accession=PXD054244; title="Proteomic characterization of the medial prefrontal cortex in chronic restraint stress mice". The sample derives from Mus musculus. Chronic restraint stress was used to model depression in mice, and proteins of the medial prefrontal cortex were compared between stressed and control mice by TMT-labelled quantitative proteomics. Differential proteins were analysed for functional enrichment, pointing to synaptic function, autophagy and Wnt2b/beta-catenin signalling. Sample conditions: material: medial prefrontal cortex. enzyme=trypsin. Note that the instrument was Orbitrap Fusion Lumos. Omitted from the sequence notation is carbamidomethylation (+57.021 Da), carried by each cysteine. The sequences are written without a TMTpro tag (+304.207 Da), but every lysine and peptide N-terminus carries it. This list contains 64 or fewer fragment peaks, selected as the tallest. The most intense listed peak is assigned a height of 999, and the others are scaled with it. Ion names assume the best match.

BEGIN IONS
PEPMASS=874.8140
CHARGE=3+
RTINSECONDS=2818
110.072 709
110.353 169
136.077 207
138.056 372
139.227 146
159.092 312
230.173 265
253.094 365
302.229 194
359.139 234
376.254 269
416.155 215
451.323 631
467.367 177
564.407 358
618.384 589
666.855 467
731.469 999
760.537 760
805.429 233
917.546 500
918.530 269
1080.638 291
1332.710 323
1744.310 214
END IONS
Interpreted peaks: H immonium (110.072) | Y immonium (136.077) | W immonium (159.092) | int HD (253.094) | b(1) (376.254) | y(1) (451.323) | y(2) (564.407) | b(3) (618.384) | b(8)(2+) (666.855) | b(4) (731.469) | y(4) (760.537) | b(5) (917.546) | b(8) (1332.710)
Leading candidate: AIELWYHDPACTTPVLK
Probability correct: 99%
PTMs: only the fixed ones; Elemental formula: C109[13C]14H190N24[15N]4O32S; Calculated monoisotopic mass: 2621.4173 Da; Error: +1.1 ppm; Share of listed intensity explained: 70%; Backbone bonds with an ion: 8 of 16; Protein's organism: Mus musculus; Stretches of unproven order: I2-E3, Y6-D8, P9-T13, P14-V15